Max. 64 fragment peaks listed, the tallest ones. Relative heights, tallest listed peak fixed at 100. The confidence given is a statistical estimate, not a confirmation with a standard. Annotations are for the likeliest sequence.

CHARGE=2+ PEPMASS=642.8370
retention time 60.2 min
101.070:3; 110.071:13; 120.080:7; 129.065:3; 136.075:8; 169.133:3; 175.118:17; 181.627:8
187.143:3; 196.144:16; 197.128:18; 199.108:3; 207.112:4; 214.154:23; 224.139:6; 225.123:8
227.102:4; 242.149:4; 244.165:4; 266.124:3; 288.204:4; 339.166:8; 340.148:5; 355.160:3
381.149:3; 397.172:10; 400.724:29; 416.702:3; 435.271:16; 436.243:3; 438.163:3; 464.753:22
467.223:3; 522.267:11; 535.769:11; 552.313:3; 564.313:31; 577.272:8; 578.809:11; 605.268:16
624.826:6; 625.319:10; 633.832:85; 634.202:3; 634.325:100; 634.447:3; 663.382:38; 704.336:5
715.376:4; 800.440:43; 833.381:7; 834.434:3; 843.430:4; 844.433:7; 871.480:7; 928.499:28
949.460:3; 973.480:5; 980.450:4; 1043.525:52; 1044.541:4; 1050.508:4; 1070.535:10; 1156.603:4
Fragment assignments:
  101.070 a1
  110.071 imm. H
  120.080 imm. F
  129.065 int GA
  175.118 y1
  214.154 a2
  224.139 b2-H2O
  225.123 b2-NH3
  242.149 b2
  266.124 int GAH
  288.204 y2
  339.166 b3-H2O
  340.148 b3-NH3
  381.149 int DGAH
  397.172 b4-NH3
  400.724 y6^2+
  416.702 b8-H2O^2+
  435.271 y3
  436.243 y7^2+
  464.753 y8^2+
  467.223 b5-H2O
  522.267 y9^2+
  564.313 y4
  578.809 y10^2+
  605.268 b6-NH3
  633.832 p-H2O^2+
  634.325 p-NH3^2+
  663.382 y5
  704.336 b7-NH3
  800.440 y6
  833.381 b8-NH3
  871.480 y7
  928.499 y8
  980.450 b9-NH3
  1043.525 y9
  1156.603 y10
Rank 1: QLDGAHVEFLR
Conf.: 99%
Next best: none in contention
Modified residues: none
Elemental formula: C57H89N17O17
Monoisotopic mass: 1283.6622 Da
Precursor error: -2.2 ppm
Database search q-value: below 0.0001
Measured neutral mass: 1283.659 Da

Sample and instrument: The sample was sourced from Arabidopsis thaliana. Sample conditions: genotype: DCS1 overexpression (YFP tag); treatment: immunoprecipitation bait DCS1 (YFP tag). Proteolysis: trypsin. The measurements used Orbitrap Fusion as the mass spectrometer and HCD for fragmentation.